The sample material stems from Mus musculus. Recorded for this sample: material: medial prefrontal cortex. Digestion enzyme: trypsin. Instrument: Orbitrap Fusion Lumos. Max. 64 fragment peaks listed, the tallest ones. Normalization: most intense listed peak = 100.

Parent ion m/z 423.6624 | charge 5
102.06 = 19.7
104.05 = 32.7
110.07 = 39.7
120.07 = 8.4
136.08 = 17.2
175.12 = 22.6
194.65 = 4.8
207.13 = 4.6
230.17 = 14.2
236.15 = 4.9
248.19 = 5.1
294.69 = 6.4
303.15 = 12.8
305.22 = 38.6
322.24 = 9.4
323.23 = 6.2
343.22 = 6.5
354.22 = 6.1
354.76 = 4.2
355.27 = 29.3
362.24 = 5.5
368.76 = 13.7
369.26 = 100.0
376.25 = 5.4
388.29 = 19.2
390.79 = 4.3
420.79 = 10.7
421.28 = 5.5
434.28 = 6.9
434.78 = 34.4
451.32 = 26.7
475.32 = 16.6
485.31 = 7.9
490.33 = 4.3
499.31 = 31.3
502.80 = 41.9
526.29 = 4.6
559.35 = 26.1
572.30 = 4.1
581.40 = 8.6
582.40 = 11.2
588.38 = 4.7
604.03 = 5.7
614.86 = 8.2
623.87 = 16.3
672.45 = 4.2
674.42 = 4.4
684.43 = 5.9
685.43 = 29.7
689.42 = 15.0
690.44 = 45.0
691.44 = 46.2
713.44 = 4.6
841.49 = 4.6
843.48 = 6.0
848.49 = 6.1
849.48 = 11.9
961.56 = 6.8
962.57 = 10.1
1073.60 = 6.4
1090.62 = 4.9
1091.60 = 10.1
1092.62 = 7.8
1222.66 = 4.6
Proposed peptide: [TMTpro]-K[TMTpro]MEIYRPHK[TMTpro]
Confidence: firm
Modified residues: a TMTpro tag on the N-terminus, a TMTpro tag on K1 and a TMTpro tag on K9
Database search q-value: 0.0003
What each peak is: y1 +K[TMTpro] at 451.32; y2 +H at 588.38; y2²⁺ at 294.69; y3 +P at 685.43; y3²⁺ at 343.22; y4²⁺ +R at 421.28; y5²⁺ +Y at 502.80; y6²⁺ +I at 559.35; y7²⁺ +E at 623.87; b1²⁺ +[TMTpro]-K[TMTpro] at 369.26; b2²⁺ +M at 434.78; b3²⁺ +E at 499.31; y7-H2O²⁺ at 614.86; Imm-E at 102.06; Imm-M at 104.05; Imm-H at 110.07; Imm-Y at 136.08; whole tag at 305.22